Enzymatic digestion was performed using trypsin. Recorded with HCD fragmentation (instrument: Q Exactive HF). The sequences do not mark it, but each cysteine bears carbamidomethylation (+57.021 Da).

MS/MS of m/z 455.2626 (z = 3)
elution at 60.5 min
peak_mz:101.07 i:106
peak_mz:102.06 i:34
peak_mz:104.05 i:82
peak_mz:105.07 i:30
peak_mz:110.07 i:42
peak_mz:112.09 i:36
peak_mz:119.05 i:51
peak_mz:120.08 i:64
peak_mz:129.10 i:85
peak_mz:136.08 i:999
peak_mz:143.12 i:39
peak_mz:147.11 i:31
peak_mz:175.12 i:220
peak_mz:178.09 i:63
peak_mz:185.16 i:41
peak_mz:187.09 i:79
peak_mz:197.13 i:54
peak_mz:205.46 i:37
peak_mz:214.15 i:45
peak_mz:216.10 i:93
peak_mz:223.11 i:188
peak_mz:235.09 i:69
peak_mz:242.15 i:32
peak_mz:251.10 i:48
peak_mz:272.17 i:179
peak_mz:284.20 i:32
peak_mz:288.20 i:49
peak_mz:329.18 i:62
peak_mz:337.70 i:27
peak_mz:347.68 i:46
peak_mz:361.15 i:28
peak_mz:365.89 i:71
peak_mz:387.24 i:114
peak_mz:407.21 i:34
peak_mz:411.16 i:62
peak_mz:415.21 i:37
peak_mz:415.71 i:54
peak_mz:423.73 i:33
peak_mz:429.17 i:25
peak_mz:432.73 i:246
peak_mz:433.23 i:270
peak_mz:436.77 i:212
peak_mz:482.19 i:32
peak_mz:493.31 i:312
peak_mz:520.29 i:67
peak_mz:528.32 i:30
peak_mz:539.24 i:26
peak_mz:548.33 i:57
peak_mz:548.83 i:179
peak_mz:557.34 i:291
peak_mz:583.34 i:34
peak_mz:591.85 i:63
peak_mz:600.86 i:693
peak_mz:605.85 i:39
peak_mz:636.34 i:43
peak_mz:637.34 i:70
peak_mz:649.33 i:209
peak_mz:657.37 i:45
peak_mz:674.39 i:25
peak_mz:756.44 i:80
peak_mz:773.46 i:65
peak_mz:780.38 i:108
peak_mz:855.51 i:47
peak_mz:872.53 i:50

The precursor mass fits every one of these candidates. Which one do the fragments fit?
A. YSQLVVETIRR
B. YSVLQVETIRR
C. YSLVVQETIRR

A fits best.

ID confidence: high
Fragment matches: y1+ = 175.12, y5+ = 674.39, y5++ = 337.70, y6+ = 773.46, y6++ = 387.24, y7+ = 872.53, y7++ = 436.77, y8++ = 493.31, y9++ = 557.34, y10++ = 600.86, b2+ = 251.10, y4-NH3+ = 528.32, y5-NH3+ = 657.37, y5-NH3++ = 329.18, y6-NH3+ = 756.44, y7-NH3+ = 855.51, y9-H2O++ = 548.33, y9-NH3++ = 548.83, y10-H2O++ = 591.85, b3-H2O+ = 361.15, a2+ = 223.11, int QL-CO = 214.15, int SQ = 216.10, int QL = 242.15, imm Q = 101.07, imm E = 102.06, imm R-NH3 = 112.09, imm Y = 136.08